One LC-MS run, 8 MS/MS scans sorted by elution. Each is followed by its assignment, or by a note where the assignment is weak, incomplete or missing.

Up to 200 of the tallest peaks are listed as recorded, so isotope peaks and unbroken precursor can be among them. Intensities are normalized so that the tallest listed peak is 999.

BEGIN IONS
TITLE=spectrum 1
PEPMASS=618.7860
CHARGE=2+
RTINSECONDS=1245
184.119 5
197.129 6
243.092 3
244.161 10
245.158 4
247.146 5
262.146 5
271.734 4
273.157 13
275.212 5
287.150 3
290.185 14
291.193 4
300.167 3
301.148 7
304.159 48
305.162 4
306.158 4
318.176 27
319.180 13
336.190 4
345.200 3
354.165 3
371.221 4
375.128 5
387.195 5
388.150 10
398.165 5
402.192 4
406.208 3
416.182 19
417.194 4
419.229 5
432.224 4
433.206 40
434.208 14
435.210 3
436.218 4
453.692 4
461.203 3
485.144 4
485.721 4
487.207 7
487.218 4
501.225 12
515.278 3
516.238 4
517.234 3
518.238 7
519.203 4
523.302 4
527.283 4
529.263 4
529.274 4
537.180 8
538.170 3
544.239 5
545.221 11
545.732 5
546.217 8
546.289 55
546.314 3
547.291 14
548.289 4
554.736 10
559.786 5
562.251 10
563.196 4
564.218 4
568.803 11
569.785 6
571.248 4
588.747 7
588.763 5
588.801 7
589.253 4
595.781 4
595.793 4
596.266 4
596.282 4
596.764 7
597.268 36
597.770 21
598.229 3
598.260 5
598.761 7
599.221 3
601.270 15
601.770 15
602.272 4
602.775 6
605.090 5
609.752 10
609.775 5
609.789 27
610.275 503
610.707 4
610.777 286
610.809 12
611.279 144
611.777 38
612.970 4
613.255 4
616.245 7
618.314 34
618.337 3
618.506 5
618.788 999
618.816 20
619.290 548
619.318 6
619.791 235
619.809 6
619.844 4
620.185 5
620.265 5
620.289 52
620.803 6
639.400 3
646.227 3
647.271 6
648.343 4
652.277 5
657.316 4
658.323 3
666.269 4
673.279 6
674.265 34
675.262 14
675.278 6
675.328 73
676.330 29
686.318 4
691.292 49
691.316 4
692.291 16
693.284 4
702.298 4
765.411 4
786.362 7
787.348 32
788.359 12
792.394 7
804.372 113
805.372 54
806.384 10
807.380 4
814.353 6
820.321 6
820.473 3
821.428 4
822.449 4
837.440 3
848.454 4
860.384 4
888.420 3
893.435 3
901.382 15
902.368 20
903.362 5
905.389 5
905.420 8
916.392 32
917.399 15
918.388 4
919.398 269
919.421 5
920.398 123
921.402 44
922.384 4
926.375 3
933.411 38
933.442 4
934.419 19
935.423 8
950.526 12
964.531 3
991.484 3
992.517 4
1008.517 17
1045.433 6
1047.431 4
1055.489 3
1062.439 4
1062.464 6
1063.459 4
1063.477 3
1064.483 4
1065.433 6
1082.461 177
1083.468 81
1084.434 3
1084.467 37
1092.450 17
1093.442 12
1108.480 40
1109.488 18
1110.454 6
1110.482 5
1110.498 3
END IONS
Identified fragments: a2 at 290.19, b2-H2O at 300.17, b2-NH3 at 301.15, y2 at 304.16, y2 isotope at 305.16, b2 at 318.18, b2 isotope at 319.18, b3-NH3 at 416.18, b3 at 433.21, b3 isotope at 434.21, b3 2nd isotope at 435.21, y4-NH3 at 529.26, int. YDEE at 537.18, b4-H2O at 544.24, b4-NH3 at 545.22, y4 at 546.29, y4 isotope at 547.29, y4 2nd isotope at 548.29, b4 at 562.25, prec-H2O++ at 609.79, prec-NH3++ at 610.28, prec-NH3++ isotope at 610.78, prec-NH3++ 2nd isotope at 611.28, prec-NH3++ 3rd isotope at 611.78, prec++ at 618.79, prec++ isotope at 619.29, prec++ 2nd isotope at 619.79, y5-H2O at 657.32, y5-H2O isotope at 658.32, b5-H2O at 673.28, b5-NH3 at 674.27, y5 at 675.33, y5 isotope at 676.33, b5 at 691.29, b5 isotope at 692.29, b6-H2O at 786.36, b6-NH3 at 787.35, b6 at 804.37, b6 isotope at 805.37, y7-H2O at 901.38, y7-NH3 at 902.37, a7 at 905.42, b7-NH3 at 916.39, b7-NH3 isotope at 917.40, y7 at 919.40, y7 isotope at 920.40, y7 2nd isotope at 921.40, b7 at 933.41, b7 isotope at 934.42, b7 2nd isotope at 935.42, b8-NH3 at 1045.43, b8 at 1062.46, b8 isotope at 1063.46, y8-NH3 at 1065.43, y8 at 1082.46, y8 isotope at 1083.47, y8 2nd isotope at 1084.47
Best hit: (+26.02)-KYDEELEER
Confidence: 90%
Cleavages seen: 8 of 8
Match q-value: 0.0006
Protein match: Transgelin (TAGLN, Q01995)

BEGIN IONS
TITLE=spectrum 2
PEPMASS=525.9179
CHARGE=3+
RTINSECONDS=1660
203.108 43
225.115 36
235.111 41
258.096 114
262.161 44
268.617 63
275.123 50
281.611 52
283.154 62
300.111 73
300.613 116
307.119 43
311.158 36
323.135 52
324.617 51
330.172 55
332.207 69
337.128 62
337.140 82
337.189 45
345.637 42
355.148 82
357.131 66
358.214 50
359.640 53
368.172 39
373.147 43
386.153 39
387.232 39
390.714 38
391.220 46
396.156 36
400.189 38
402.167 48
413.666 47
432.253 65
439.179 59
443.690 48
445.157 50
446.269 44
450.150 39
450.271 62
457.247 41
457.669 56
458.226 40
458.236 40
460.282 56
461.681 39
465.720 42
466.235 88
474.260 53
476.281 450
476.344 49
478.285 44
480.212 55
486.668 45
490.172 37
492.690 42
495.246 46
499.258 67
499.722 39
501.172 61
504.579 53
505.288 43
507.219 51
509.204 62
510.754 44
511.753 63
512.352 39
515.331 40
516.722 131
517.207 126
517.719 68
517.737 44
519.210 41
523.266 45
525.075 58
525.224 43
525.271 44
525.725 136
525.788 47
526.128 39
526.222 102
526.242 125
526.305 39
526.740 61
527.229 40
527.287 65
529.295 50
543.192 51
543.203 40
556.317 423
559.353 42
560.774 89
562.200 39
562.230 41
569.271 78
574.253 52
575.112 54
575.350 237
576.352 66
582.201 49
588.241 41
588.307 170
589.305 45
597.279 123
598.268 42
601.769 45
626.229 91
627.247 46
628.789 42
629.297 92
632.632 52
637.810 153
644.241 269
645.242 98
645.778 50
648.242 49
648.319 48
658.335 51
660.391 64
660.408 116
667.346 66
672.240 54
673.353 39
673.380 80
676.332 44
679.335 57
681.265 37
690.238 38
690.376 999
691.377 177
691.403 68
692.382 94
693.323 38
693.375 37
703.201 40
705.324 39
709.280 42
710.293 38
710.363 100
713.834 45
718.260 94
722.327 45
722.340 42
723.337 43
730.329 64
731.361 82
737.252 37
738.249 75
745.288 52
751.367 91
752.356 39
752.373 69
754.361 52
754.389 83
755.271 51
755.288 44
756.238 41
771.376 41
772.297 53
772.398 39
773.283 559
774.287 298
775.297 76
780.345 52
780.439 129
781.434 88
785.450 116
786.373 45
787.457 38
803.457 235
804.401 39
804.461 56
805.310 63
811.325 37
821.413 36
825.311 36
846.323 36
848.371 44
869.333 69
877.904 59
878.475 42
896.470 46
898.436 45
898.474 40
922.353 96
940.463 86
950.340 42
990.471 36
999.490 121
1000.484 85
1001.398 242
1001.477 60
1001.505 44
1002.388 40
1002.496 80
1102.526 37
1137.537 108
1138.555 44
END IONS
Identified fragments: y3-NH3 at 358.21, b8++ at 443.69, int. NTEI at 458.23, y8-NH3++ at 458.24, y4 at 476.28, b9-NH3++ at 492.69, b5 at 543.19, y5 at 575.35, y5 isotope at 576.35, b6-H2O at 626.23, b6 at 644.24, b6 isotope at 645.24, y6-NH3 at 673.35, y6 at 690.38, y6 isotope at 691.38, y6 2nd isotope at 692.38, a7 at 745.29, b7-H2O at 755.27, b7 at 773.28, b7 isotope at 774.29, b7 2nd isotope at 775.30, y7-H2O at 785.45, y7 at 803.46, y7 isotope at 804.46, b8-NH3 at 869.33, b9 at 1001.40
Best hit: M(+15.99)GHSNTEIDVTSLR
Confidence: 85%
Cleavages seen: 6 of 13
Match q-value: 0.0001
Protein match: S-adenosylhomocysteine hydrolase-like protein 1 (AHCYL1, O43865)

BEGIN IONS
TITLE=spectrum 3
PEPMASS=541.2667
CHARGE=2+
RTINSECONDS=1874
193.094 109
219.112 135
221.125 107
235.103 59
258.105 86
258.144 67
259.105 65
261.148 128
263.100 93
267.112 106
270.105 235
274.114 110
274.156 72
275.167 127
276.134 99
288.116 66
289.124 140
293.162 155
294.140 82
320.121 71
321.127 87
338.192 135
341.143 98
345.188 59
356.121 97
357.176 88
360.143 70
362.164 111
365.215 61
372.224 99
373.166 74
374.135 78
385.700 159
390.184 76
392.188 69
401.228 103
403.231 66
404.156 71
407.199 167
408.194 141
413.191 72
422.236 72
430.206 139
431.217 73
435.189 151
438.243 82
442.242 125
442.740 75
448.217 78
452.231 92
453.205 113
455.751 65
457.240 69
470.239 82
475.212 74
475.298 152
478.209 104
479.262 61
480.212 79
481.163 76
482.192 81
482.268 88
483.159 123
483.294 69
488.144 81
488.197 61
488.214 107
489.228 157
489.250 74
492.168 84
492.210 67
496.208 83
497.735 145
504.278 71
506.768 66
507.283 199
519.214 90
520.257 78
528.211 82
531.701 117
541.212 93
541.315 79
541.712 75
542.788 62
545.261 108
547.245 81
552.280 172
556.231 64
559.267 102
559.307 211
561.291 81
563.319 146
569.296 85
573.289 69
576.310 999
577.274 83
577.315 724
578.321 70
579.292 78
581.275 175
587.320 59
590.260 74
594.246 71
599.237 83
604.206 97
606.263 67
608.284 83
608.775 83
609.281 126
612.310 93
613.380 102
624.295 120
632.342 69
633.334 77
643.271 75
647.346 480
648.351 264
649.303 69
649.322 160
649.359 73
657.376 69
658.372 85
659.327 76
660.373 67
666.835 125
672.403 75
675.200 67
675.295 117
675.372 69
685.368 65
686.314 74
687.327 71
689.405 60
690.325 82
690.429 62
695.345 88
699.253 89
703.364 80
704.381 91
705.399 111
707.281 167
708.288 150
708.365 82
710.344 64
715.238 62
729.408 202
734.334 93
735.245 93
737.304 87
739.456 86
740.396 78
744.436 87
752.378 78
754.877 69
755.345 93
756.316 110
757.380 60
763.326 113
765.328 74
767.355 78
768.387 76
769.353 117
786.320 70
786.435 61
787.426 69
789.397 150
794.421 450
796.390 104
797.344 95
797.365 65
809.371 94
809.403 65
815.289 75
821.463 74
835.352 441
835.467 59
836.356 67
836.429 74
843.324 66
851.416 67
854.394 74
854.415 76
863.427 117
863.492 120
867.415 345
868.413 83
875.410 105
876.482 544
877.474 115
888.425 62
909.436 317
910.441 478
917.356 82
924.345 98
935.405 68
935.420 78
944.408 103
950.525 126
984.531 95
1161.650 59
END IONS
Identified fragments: y2-NH3 at 258.14, b3-H2O at 270.11, y2 at 275.17, b3 at 288.12, y3 at 422.24, b4 at 435.19, y4 at 479.26, b5-H2O at 488.21, y5 at 576.31, y5 isotope at 577.32, y5 2nd isotope at 578.32, y6 at 647.35, y6 isotope at 648.35, y6 2nd isotope at 649.36, y7 at 794.42, y8 at 909.44, b9 at 935.42
Best hit: ATDFAPGFQK
Confidence: 99%
Cleavages seen: 8 of 9
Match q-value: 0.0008
Protein match: Importin-5 (IPO5, O00410)

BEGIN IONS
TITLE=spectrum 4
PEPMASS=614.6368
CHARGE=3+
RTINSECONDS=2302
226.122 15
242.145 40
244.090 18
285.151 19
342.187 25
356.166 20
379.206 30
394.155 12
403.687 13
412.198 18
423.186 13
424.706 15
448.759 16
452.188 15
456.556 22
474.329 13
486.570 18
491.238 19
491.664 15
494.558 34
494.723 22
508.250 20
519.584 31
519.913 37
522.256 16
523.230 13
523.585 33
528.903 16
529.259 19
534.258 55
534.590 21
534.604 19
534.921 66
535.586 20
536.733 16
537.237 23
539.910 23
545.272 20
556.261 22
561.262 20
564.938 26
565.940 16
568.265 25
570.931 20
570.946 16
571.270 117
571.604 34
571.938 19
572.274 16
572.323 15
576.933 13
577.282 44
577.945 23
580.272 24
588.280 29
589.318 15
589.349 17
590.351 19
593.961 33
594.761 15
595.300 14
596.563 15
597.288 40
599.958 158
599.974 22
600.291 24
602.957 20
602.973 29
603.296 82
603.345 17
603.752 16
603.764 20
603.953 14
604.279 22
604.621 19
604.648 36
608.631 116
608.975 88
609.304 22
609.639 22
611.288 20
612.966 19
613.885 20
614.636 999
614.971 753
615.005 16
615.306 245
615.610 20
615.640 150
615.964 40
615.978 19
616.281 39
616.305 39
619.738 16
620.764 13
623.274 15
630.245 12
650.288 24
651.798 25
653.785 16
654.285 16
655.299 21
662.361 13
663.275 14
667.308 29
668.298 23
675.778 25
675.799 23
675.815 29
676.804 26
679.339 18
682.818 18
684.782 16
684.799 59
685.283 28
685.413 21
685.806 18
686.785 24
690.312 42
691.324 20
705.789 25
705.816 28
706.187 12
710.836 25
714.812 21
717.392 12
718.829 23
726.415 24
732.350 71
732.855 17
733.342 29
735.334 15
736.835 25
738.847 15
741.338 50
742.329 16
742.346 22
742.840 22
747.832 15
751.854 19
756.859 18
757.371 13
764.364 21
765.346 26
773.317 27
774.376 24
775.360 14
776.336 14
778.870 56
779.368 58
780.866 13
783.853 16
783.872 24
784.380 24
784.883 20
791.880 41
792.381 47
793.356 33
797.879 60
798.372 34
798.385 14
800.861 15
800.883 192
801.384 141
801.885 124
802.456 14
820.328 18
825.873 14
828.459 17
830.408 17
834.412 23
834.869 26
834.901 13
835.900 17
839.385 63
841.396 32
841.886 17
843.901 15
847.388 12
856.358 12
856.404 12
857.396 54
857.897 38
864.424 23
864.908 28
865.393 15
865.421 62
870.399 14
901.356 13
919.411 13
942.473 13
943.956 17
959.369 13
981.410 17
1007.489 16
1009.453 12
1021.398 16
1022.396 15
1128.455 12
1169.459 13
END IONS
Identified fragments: b2 at 242.15, b3 at 379.21, y4 at 474.33, int. QHLE at 508.25, y13+++ at 534.26, y13+++ isotope at 534.59, y9-H2O++ at 545.27, prec-H2O+++ at 608.63, prec-NH3+++ at 608.98, prec-NH3+++ isotope at 609.30, prec-NH3+++ 2nd isotope at 609.64, y10++ at 611.29, prec+++ at 614.64, prec+++ isotope at 614.97, prec+++ 2nd isotope at 615.31, prec+++ 3rd isotope at 615.64, y11-NH3++ at 667.31, b11-H2O++ at 675.80, y11++ at 675.82, b11++ at 684.80, y12++ at 732.35, y12++ isotope at 732.86, b12++ at 741.34, y6 at 764.36, y13-H2O++ at 791.88, y13-NH3++ at 792.38, b13++ at 797.88, b13++ isotope at 798.39, y13++ at 800.88, y13++ isotope at 801.38, y13++ 2nd isotope at 801.89, b14-H2O++ at 839.39, b7-NH3 at 847.39, y14-NH3++ at 856.40, b7 at 864.42, y14++ at 864.91, y7 at 865.42
Best hit: LQHLENELTHDIITK with a calcium ion in place of two protons (+37.947 Da) (unlocalised)
Confidence: 90%
Protein match: Alpha-1-antitrypsin (SERPINA1, P01009)

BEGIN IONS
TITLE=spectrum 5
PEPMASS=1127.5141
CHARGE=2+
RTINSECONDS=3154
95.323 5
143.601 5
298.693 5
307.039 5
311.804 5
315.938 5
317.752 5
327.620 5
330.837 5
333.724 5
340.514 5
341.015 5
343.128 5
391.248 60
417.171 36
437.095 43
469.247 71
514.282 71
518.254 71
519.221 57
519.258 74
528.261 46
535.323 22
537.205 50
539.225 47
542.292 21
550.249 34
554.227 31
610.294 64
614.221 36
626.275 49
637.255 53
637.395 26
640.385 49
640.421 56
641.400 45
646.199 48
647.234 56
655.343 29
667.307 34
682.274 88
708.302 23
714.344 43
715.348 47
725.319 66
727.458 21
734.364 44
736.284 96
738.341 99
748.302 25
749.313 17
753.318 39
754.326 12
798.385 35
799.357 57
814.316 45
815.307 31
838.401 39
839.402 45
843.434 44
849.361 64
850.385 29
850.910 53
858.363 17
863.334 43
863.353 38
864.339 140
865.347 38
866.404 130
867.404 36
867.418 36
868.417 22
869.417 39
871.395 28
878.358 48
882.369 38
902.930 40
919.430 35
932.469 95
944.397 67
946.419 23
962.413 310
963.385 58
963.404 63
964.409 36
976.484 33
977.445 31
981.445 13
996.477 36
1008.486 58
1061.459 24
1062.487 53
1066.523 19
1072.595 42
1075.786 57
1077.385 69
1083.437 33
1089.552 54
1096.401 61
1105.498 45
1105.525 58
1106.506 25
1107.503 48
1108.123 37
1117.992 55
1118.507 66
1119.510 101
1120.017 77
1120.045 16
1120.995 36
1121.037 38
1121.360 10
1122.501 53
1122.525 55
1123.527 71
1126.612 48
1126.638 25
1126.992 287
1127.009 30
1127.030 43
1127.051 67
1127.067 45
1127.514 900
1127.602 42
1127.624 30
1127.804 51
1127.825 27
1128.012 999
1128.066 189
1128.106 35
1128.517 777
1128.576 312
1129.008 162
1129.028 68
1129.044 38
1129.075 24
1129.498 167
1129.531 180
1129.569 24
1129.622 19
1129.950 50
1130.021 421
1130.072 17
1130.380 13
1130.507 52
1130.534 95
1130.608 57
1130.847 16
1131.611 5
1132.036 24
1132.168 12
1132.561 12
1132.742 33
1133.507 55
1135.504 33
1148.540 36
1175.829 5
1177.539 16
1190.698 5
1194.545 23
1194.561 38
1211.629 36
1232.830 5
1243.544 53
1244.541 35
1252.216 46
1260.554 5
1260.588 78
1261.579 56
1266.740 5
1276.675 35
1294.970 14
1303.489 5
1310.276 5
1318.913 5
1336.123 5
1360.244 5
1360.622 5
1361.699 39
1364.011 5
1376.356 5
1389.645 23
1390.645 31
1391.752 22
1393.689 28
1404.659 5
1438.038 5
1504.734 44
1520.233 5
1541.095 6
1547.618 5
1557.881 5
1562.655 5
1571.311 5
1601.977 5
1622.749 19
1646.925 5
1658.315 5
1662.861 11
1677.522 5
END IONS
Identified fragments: y5 at 518.25, b4-NH3 at 537.21, b4 at 554.23, b5 at 682.27, b6-NH3 at 736.28, y7 at 748.30, y7 isotope at 749.31, b6 at 753.32, b6 isotope at 754.33, b7-NH3 at 849.36, y16++ at 850.91, y8 at 863.33, b7 at 866.40, b7 isotope at 867.40, y9-H2O at 944.40, y9 at 962.41, b8-NH3 at 977.45, y18-NH3++ at 981.45, y10 at 1061.46, b9-NH3 at 1105.50, b9-NH3 isotope at 1106.51, prec-H2O++ at 1118.51, b9 at 1122.53, b9 isotope at 1123.53, prec++ at 1127.51, y12-NH3 at 1243.54, y12-NH3 isotope at 1244.54, y12 at 1260.59
Best hit: QFYDQALQQAVVDDDANN(+0.98)AK
Confidence: 40%
Other candidates: QFYDQALQQAVVDDDAN(+0.98)NAK, probability 35%
Too few site-determining ions to place the modification firmly.

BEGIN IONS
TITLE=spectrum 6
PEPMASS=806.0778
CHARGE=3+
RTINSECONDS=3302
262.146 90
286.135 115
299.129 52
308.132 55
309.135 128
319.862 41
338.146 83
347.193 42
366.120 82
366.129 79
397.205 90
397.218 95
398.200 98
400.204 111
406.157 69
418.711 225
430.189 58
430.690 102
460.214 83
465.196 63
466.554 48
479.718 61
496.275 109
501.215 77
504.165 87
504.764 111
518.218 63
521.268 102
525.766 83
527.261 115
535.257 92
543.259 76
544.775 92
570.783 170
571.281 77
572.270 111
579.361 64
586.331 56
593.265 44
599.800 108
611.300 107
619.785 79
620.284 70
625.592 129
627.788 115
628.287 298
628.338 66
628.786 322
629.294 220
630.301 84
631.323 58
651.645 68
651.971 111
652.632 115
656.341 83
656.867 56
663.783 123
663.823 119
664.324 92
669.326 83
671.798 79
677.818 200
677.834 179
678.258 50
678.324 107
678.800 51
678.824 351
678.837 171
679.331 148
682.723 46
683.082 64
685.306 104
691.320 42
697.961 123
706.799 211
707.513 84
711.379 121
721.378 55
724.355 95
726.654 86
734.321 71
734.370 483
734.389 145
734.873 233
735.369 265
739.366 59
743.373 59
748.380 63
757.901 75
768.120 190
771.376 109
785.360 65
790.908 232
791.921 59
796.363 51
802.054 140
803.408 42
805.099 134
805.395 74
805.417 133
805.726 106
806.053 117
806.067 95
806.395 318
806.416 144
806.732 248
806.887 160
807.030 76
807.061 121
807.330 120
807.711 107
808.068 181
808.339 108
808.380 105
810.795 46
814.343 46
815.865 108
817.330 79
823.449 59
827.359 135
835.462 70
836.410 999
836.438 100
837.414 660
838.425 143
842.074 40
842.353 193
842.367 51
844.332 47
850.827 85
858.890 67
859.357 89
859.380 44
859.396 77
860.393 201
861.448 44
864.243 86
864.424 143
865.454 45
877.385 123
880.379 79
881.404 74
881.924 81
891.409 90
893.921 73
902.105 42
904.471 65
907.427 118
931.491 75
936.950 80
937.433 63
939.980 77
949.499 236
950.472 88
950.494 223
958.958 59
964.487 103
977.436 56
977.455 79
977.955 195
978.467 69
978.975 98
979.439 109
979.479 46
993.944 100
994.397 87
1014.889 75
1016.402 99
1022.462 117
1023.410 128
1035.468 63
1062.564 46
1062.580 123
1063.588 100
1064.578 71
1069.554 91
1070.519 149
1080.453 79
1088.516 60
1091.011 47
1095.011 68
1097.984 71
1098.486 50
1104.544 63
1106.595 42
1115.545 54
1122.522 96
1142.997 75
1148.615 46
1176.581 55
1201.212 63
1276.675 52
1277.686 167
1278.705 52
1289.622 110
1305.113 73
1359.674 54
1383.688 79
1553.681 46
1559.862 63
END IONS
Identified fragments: int. PIAD at 397.21, y8++ at 418.71, b9++ at 430.19, b4 at 460.21, int. AYTE at 465.20, int. PIADV at 496.28, b11++ at 535.26, b12++ at 570.78, b12++ isotope at 571.28, y5 at 611.30, b13-NH3++ at 619.79, b13-NH3++ isotope at 620.28, b13++ at 628.29, b13++ isotope at 628.79, b14-NH3++ at 669.33, b14++ at 677.83, b15++ at 734.37, b15++ isotope at 734.87, b15++ 2nd isotope at 735.37, y7 at 739.37, b16++ at 790.91, y8 at 836.41, y8 isotope at 837.41, y8 2nd isotope at 838.43, b9-NH3 at 842.35, b9 at 859.38, y9-H2O at 931.49, y9 at 949.50, y9 isotope at 950.49, y10 at 1062.58, y10 isotope at 1063.59, b12-H2O at 1122.52, y12 at 1276.68
Best hit: QGHHGDVGAPIADVILPGAAYTEK
Confidence: 90%
Cleavages seen: 10 of 23
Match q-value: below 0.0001
Protein match: NADH-ubiquinone oxidoreductase 75 kDa subunit, mitochondrial (NDUFS1, P28331)

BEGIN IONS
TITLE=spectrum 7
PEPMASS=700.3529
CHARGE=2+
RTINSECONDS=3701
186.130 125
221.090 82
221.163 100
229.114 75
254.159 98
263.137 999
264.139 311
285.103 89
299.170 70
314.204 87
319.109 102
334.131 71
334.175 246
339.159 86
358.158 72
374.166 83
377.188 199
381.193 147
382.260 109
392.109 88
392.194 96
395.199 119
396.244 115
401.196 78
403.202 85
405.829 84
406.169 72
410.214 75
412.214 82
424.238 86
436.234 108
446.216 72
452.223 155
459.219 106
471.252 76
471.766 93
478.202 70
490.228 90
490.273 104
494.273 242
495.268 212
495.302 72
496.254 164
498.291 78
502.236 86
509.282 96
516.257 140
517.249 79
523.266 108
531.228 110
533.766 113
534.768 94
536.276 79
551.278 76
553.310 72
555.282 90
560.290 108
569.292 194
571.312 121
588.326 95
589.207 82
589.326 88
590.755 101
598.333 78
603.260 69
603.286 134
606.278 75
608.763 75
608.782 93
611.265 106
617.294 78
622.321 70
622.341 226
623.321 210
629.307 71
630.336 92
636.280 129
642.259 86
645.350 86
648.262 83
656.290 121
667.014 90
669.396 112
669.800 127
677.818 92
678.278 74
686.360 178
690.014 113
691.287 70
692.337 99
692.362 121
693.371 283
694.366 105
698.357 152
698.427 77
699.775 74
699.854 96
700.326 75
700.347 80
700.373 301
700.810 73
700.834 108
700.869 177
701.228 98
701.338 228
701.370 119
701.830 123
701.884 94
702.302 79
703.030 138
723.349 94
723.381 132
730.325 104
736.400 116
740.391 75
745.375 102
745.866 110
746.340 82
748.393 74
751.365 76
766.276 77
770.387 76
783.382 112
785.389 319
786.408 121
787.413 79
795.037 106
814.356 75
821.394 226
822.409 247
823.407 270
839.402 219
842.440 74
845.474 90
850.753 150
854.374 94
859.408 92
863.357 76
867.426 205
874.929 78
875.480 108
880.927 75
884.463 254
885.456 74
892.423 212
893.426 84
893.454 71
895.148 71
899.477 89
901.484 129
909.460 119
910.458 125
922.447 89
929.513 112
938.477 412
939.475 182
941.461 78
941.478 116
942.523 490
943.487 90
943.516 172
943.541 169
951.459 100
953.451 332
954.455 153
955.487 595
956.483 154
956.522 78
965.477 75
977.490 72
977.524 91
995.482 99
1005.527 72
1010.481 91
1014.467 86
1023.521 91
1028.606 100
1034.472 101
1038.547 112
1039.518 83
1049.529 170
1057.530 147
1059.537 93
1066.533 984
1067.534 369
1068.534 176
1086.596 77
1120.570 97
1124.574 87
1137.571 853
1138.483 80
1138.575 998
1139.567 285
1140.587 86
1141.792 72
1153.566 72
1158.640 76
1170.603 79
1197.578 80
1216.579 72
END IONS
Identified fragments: y2 at 263.14, y2 isotope at 264.14, int. VQA at 299.17, y3 at 334.18, int. AVSH at 395.20, int. SHVQ at 452.22, b5 at 516.26, b10++ at 533.77, b11-H2O++ at 560.29, b11++ at 569.29, y6 at 698.36, y7 at 785.39, b8-H2O at 821.39, b8 at 839.40, y8-NH3 at 867.43, y8 at 884.46, b9 at 938.48, b9 isotope at 939.48, y9 at 955.49, y9 isotope at 956.48, b10 at 1066.53, b10 isotope at 1067.53, b10 2nd isotope at 1068.53, b11 at 1137.57, b11 isotope at 1138.58, y11-H2O at 1197.58
Best hit: ALMEAVSHVQAPF
Confidence: 99%
Cleavages seen: 8 of 12
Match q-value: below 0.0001
Protein match: Brefeldin A-inhibited guanine nucleotide-exchange protein 1 (ARFGEF1, Q9Y6D6)

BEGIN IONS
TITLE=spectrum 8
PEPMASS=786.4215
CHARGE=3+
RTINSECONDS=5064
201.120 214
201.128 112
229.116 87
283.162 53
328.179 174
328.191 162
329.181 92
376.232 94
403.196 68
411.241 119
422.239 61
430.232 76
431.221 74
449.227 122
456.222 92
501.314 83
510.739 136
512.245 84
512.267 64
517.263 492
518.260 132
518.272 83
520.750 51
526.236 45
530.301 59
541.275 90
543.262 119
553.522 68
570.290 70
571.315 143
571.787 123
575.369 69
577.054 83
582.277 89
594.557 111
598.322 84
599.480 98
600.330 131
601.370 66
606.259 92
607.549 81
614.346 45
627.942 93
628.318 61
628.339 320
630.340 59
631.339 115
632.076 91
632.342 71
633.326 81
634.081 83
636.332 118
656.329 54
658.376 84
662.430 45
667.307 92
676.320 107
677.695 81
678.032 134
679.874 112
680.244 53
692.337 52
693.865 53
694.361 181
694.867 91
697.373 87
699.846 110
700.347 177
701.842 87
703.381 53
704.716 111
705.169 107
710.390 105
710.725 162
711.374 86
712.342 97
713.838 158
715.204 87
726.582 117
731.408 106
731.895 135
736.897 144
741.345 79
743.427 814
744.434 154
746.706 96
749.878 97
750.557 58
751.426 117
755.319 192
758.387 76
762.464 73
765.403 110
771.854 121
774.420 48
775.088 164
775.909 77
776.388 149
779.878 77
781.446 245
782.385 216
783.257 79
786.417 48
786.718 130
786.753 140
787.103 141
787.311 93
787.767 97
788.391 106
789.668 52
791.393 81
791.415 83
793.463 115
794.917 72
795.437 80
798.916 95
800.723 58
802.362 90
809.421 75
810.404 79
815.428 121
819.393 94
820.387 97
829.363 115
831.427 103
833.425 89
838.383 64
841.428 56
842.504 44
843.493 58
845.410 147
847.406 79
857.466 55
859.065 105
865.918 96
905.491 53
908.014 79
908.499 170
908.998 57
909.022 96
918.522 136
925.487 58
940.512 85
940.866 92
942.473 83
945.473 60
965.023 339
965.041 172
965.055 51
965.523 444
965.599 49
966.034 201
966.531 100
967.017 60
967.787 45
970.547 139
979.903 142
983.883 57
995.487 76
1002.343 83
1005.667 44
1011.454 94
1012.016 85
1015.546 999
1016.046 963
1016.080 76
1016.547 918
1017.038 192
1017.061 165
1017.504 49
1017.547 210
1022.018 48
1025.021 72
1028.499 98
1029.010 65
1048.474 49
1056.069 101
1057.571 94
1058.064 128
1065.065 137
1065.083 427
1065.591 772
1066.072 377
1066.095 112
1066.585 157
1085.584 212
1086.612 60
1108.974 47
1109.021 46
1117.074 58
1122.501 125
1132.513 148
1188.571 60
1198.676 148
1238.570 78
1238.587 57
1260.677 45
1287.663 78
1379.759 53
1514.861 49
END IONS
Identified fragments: a2 at 201.12, b2 at 229.12, b3 at 328.19, y5 at 517.26, b11-NH3++ at 571.79, b12-NH3++ at 628.34, y6 at 630.34, b13++ at 694.36, b13++ isotope at 694.87, y20+++ at 710.39, y20+++ isotope at 710.73, y7 at 743.43, y7 isotope at 744.43, b14-NH3++ at 749.88, b14++ at 758.39, y14++ at 781.45, b15-H2O++ at 798.92, y8 at 842.50, y17++ at 908.01, y18++ at 965.02, y18++ isotope at 965.52, y9 at 970.55, y19++ at 1015.55, y19++ isotope at 1016.05, y19++ 2nd isotope at 1016.55, b10-H2O at 1028.50, y20-H2O++ at 1056.07, y20++ at 1065.08, y20++ isotope at 1065.59, y20++ 2nd isotope at 1066.10, y10 at 1085.58, y11 at 1198.68
Best hit: DIVTNN(-17.03)GVIHLIDQVLIPDSAK
Confidence: 20%
Other candidates: DIVTN(-17.03)NGVIHLIDQVLIPDSAK, probability 20%
Too few site-determining ions to place the modification firmly.

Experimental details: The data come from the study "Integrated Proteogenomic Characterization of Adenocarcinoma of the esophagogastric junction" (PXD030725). The sample was taken from Homo sapiens. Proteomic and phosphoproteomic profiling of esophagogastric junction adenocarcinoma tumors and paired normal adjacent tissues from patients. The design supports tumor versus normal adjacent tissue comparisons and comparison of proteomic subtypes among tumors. Tissue ground under liquid nitrogen, lysed, TCA precipitated, trypsin digested; phosphopeptides enriched by IMAC; nanoElute reversed-phase gradient, timsTOF Pro in PASEF mode. Conditions of this sample: material: esophagogastric junction tissue. The sample was digested using trypsin.